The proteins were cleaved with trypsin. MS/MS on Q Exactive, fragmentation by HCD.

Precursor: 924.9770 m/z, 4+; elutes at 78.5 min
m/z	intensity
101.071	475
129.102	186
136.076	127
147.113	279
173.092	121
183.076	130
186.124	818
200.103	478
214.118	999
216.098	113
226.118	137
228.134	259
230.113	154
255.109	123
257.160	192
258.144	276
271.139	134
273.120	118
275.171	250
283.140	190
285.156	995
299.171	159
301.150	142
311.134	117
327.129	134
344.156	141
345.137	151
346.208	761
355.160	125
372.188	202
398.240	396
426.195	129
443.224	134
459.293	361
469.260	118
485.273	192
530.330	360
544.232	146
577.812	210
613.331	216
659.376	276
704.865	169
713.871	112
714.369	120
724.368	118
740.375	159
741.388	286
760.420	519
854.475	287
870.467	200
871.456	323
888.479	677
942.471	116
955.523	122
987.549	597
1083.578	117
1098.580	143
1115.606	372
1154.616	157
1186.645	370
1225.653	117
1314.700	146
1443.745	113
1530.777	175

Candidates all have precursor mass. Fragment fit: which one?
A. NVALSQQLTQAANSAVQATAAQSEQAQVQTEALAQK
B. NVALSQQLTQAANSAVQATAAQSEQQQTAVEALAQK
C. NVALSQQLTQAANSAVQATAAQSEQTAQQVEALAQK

It's A: NVALSQQLTQAANSAVQATAAQSEQAQVQTEALAQK.

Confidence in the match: 99%
Matched peaks: 101.071 [Imm-Q], 129.102 [y1-H2O], 147.113 [y1], 173.092 [internal AT], 186.124 [a2], 200.103 [internal QA], 214.118 [b2], 216.098 [internal SQ], 228.134 [internal VQ], 230.113 [internal TQ], 255.109 [internal ANS-H2O], 257.160 [a3], 258.144 [y2-NH3], 271.139 [internal QAA], 273.120 [internal ANS], 275.171 [y2], 283.140 [internal TQA-H2O], 285.156 [b3], 299.171 [internal AVQ], 301.150 [internal TQA], 327.129 [internal QSE-H2O], 344.156 [internal SQQ], 345.137 [internal QSE], 346.208 [y3], 372.188 [internal TQAA], 398.240 [b4], 459.293 [y4], 485.273 [b5], 530.330 [y5], 613.331 [b6], 659.376 [y6], 724.368 [b7-NH3], 741.388 [b7], 760.420 [y7], 854.475 [b8], 870.467 [y8-H2O], 871.456 [y8-NH3], 888.479 [y8], 942.471 [y18-H2O^2], 955.523 [b9], 987.549 [y9], 1083.578 [b10], 1098.580 [y10-NH3], 1115.606 [y10], 1154.616 [b11], 1186.645 [y11], 1225.653 [b12], 1314.700 [y12], 1443.745 [y13], 1530.777 [y14]